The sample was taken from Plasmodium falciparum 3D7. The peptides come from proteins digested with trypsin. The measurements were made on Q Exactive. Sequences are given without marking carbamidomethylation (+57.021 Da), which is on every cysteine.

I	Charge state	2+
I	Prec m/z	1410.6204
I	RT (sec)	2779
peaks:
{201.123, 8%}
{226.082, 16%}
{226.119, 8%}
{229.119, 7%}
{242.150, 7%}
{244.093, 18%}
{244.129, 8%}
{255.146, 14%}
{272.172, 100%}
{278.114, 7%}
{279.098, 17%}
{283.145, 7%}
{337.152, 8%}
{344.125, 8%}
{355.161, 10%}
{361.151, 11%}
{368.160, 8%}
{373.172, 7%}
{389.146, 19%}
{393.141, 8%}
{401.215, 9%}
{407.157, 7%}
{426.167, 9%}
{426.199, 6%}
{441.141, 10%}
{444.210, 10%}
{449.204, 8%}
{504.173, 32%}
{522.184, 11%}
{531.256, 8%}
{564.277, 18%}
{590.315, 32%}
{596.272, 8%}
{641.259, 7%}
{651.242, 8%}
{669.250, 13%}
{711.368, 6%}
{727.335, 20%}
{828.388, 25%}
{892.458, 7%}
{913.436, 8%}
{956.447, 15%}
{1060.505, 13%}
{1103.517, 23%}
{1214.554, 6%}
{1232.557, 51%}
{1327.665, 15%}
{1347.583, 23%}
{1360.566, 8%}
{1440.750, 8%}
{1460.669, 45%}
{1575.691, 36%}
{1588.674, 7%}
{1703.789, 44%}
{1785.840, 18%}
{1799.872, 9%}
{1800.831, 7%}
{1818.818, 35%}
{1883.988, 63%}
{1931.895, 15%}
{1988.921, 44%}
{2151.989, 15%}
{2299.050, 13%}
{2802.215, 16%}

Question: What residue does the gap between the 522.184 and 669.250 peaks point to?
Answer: For a gap of 147.066, the match is phenylalanine (F), with residue mass 147.068.

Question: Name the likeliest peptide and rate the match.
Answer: ENYDFYGLDKDLDEFQTYYEPR [high]

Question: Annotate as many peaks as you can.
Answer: y2+ at 272.172, y9+ at 1232.557, y11+ at 1460.669, y13+ at 1703.789, y16+ at 1988.921, y12+ at 1575.691, y14+ at 1818.818, b4-H2O+ at 504.173, y6+ at 828.388, y8+ at 1103.517, y10+ at 1347.583, y5+ at 727.335, b3-H2O+ at 389.146, b2+ at 244.093, y4+ at 564.277, internal YD at 279.098, b2-H2O+ at 226.082, y7+ at 956.447, y17+ at 2151.989, y15+ at 1931.895, y2-NH3+ at 255.146, y18+ at 2299.050, b5+ at 669.250, b4+ at 522.184, y3+ at 401.215, internal YDF at 426.167, internal DK at 244.129, internal YGLD at 449.204, internal NYD at 393.141, b11+ at 1360.566, internal LD-CO at 201.123, internal FYG at 368.160, b5-H2O+ at 651.242, b13+ at 1588.674, internal LD at 229.119, b3+ at 407.157, a5+ at 641.259, internal NY at 278.114, y9-H2O+ at 1214.554

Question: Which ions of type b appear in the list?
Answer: b2, b3, b4, b5, b11 and b13.

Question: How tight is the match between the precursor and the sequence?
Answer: Calculation gives m/z 1410.6192, hence an error of +0.8 ppm.